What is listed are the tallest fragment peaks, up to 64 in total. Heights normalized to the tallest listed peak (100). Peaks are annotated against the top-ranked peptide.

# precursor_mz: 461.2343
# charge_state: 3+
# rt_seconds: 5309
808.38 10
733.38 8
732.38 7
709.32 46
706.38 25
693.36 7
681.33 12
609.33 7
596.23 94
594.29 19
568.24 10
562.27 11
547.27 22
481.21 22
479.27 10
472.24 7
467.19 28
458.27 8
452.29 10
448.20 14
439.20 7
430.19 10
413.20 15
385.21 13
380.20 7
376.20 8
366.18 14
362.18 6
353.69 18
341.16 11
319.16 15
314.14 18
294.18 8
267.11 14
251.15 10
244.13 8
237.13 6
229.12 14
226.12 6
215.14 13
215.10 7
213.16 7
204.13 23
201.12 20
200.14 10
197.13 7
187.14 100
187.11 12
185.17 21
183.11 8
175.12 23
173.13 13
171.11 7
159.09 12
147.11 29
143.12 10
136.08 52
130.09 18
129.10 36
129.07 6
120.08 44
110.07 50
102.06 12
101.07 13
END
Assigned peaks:
147.11  y1+
204.13  y2+
319.16  y3+
448.20  y4+
547.27  y5+
244.13  b2+
472.24  b4+
129.10  y1-H2O+
130.09  y1-NH3+
187.11  y2-NH3+
430.19  y4-H2O+
226.12  b2-H2O+
102.06  imm(E)
136.08  imm(Y)
Call: KDDLYSIVEDGK
Posterior probability: 0.99
Mods: none | Molecular formula: C60H96N14O23 | Share of listed intensity explained: 23% | Bonds covered: 7 of 11 | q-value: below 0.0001 | Source protein: Domain of unknown function WSN domain-containing protein (CELE_M70.3, Q965J8) | Taxon: Caenorhabditis elegans

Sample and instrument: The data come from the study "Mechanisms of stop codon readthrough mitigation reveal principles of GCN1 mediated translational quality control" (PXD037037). Species listed for the study: Caenorhabditis elegans and Homo sapiens. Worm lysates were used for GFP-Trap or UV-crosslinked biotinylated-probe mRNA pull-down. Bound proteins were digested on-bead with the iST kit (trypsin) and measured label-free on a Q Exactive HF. Enzyme used for proteolysis: trypsin. Acquisition: HCD on Q Exactive HF.